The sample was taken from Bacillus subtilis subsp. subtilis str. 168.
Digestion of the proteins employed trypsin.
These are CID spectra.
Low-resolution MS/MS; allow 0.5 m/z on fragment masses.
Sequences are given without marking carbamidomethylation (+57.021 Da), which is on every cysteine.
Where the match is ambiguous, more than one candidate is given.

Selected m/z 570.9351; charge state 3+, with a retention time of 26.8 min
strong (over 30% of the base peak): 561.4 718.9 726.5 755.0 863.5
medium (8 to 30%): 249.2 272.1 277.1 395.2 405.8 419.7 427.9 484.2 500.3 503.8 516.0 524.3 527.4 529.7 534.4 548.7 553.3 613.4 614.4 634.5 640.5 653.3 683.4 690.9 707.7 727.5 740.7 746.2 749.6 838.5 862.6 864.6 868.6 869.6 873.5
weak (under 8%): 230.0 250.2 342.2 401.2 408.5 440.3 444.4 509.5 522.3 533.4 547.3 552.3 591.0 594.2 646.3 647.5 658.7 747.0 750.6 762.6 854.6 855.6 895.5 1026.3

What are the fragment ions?
  395.2 y3+
  524.3 y4+
  653.3 y5+
  873.5 y7+
  522.3 y9++
  591.0 y10++
  634.5 y11++
  690.9 y12++
  755.0 y13++
  503.8 y13+++
  444.4 b4+
  838.5 b8+
  419.7 b8++
  895.5 b9+
  529.7 b10++
  740.7 b13++

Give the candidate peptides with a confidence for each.
AMQLSHGIGYEEYGR, confident, 99%

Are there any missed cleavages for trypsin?
No, none.

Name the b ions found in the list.
b4, b8, b9, b10 and b13.

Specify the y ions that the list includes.
y3, y4, y5, y7, y9, y10, y11, y12 and y13.

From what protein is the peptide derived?
Uncharacterized protein YuzK (yuzK, C0H3Q9), residues 4 to 18.